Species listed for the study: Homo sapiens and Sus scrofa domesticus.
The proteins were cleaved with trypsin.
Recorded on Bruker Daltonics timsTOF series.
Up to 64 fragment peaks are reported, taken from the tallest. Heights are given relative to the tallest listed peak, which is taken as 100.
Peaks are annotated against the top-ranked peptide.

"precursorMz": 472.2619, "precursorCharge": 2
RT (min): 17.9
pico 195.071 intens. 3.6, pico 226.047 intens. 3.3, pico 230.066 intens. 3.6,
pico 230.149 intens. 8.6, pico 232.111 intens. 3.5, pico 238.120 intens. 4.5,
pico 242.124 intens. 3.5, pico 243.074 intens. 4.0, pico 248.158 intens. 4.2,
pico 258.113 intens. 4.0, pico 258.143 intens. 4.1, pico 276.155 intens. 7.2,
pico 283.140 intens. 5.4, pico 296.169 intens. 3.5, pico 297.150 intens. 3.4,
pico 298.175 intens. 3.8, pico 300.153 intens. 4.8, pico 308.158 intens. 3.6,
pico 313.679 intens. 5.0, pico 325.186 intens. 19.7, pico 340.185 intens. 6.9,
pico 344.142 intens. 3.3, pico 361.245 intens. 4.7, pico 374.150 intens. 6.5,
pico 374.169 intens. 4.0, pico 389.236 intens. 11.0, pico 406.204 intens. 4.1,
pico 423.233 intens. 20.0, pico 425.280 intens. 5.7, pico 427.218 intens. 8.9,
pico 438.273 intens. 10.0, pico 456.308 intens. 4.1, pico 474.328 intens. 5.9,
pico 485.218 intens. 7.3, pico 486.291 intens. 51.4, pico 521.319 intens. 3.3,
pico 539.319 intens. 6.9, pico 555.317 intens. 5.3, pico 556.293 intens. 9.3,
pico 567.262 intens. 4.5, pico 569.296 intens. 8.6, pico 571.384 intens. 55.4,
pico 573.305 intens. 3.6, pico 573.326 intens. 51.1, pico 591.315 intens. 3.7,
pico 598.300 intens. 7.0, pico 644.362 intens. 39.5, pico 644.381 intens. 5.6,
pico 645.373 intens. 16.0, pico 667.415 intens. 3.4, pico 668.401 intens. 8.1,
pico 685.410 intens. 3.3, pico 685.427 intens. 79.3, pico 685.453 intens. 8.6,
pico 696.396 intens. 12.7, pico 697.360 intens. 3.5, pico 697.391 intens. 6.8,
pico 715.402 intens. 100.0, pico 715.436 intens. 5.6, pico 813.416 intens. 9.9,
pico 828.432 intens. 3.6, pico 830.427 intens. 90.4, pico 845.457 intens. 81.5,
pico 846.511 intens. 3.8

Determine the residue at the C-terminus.
K (lysine).

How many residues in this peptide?
Its length is 9 residues.

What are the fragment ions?
y2 +EK at 276.155, y3 +L at 389.236, y4 +P at 486.291, y5 +S at 573.326, y6 +A at 644.362, y7 +A at 715.402, y8 +D at 830.427, b3 +IDA at 300.153, y2-H2O at 258.143, y5-H2O at 555.317, y5-NH3 at 556.293, y6-H2O 2+ at 313.679, y7-H2O at 697.391, internal-SPL at 298.175, internal-PLE at 340.185, internal-SPLE at 427.218

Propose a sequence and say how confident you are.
{"IDAASPLEK": "99%"}
Likely interfering peptide: VC[+57.0215]NPIITK [z=2] - y2 at 248.158, y3 at 361.245, b3 at 374.150, y4 at 474.328, y5 at 571.384, y6 at 685.427, y7 at 845.457